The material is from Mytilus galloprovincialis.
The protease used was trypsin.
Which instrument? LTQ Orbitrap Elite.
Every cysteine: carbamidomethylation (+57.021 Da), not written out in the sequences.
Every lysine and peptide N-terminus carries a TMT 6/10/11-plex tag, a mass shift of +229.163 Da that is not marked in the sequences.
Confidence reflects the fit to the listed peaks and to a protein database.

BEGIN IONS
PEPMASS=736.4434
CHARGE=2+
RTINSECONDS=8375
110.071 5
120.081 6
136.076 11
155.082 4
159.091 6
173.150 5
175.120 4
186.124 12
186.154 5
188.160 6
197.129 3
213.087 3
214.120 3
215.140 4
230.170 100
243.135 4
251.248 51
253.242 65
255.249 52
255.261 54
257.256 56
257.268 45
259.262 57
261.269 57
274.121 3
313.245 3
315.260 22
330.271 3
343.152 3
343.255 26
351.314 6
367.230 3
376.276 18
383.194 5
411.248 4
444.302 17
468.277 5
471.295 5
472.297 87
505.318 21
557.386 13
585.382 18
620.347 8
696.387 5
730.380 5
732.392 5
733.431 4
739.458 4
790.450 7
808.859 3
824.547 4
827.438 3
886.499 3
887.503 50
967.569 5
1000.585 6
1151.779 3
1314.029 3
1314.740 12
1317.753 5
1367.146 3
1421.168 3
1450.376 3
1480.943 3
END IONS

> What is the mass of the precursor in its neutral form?
Subtract 1.00728 from the m/z and multiply the result by 2: 1470.872 Da.

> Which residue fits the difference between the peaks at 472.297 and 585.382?
A difference of 113.085 is observed; it matches leucine or isoleucine (L/I), residue mass 113.084.

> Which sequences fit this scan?
LELPGLDEK, 99%

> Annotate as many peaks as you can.
mz,ion
230.17,cleaved tag
472.30,b2
887.50,y6
343.26,b1
315.26,a1
505.32,y2
585.38,b3
376.28,y1
444.30,a2
557.39,a3
620.35,y3
790.45,y5
1000.59,y7
383.19,int PGLD
967.57,b7
733.43,y4
739.46,b5